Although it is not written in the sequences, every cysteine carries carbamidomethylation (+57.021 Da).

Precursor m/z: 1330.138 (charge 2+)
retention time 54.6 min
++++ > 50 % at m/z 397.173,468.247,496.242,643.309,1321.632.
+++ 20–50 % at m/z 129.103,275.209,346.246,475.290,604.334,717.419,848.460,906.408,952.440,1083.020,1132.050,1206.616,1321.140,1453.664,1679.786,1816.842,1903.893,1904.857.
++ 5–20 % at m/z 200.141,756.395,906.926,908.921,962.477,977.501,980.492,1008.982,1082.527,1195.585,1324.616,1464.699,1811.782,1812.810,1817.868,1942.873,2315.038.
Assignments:
275.209 y2+
346.246 y3+
475.290 y4+
604.334 y5+
717.419 y6+
848.460 y7+
977.501 y8+
1206.616 y10+
1464.699 y12+
1679.786 y14+
1816.842 y15+
908.921 y15++
1903.893 y16+
952.440 y16++
1008.982 y17++
1082.527 y18++
1132.050 y19++
397.173 b4+
496.242 b5+
643.309 b6+
756.395 b7+
980.492 b9+
1195.585 b11+
1324.616 b12+
1453.664 b13+
906.408 b16++
1942.873 b17+
129.103 y1-H2O+
962.477 b9-H2O+
468.247 a5+
1321.140 precursor-H2O++
1321.632 precursor-NH3++
200.141 internal-AK
1083.020 y18++ iso1
Peptide call: [-17.0265]-QIGDVFISHSQEETQEMLEEAKK
Confidence: 99%
Other candidates: nothing close
Mods: cyclisation to pyroglutamate on the N-terminus
Chemical formula: C114H179N29O42S
Calculated monoisotopic mass: 2658.2483 Da
Share of listed intensity explained: 90%
Backbone bonds with an ion: 16 of 22
Protein match: Prefoldin subunit 4 (PFDN4, Q9NQP4)
Species: Homo sapiens
Neutral mass: 2658.261 Da
Residues whose order the peaks leave open: Q1-D4, S10-Q11, T14-Q15

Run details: The origin of the sample is Homo sapiens. Fragmented using HCD.